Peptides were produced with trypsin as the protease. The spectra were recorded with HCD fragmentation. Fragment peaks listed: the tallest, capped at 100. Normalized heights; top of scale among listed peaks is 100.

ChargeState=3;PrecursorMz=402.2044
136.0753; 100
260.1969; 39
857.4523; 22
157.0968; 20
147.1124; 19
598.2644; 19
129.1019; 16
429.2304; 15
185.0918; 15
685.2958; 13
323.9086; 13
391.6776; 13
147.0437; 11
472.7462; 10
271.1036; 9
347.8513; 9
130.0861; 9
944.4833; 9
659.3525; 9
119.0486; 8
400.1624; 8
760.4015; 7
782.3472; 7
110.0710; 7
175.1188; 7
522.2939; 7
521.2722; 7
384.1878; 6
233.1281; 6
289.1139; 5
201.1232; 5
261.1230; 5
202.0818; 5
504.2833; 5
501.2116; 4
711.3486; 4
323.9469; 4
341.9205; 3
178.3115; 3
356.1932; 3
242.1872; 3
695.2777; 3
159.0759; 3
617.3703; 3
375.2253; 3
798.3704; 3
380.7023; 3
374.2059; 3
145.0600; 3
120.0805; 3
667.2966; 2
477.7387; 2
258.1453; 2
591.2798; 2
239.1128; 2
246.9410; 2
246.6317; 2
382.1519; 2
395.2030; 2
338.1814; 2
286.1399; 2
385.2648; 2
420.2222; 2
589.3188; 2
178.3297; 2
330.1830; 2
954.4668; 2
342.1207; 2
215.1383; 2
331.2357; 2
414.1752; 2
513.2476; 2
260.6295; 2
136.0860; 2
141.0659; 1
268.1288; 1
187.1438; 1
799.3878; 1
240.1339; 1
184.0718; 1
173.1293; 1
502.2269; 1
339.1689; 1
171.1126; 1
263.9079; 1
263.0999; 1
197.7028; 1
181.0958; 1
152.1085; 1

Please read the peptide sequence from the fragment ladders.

The precursor at m/z 402.2044, charge 3+, has a neutral mass of 1203.591 Da.

y series from the C-terminal end, starting value H2O + H+ (19.018):
y1 147.1124: +128.0946 = K
y2 260.1969: +113.0845 = L/I
y3 375.2253: +115.0284 = D
y4 522.2939: +147.0686 = F
y5 659.3525: +137.0586 = H
y6 760.4015: +101.0490 = T
y7 857.4523: +97.0508 = P
y8 944.4833: +87.0310 = S
Going from the last y ion to the whole peptide (MH+): 260.12 = maybe L/I + M(+15.99), or P + Y; order not shown

Together the steps give <gap 260.12>SPTHFDLK, with each open stretch written as its mass. Mass does not tell L from I, so L stands for either.

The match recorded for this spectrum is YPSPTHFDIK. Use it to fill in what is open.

260.12 = YP (calculated 260.116)
Whole peptide: calculated 1203.592 Da, measured 1203.591.

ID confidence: confident
Fragment annotation:
110.0710	immonium H
120.0805	immonium F
129.1019	y1-H2O+
130.0861	y1-NH3+
136.0753	immonium Y
147.1124	y1+
157.0968	int(PS-CO)
185.0918	int(PS)
233.1281	a2+
239.1128	int(TH)
242.1872	y2-H2O+
260.1969	y2+
261.1230	b2+
268.1288	int(SPT-H2O)
286.1399	int(SPT)
330.1830	y5++
347.8513	y9+++
375.2253	y3+
380.7023	y6++
400.1624	int(HFD)
420.2222	y7-H2O++
429.2304	y7++
472.7462	y8++
501.2116	int(THFD)
504.2833	y4-H2O+
513.2476	int(HFDI)
521.2722	y9++
522.2939	y4+
598.2644	int(PTHFD)
659.3525	y5+
711.3486	int(PTHFDI)
760.4015	y6+
857.4523	y7+
944.4833	y8+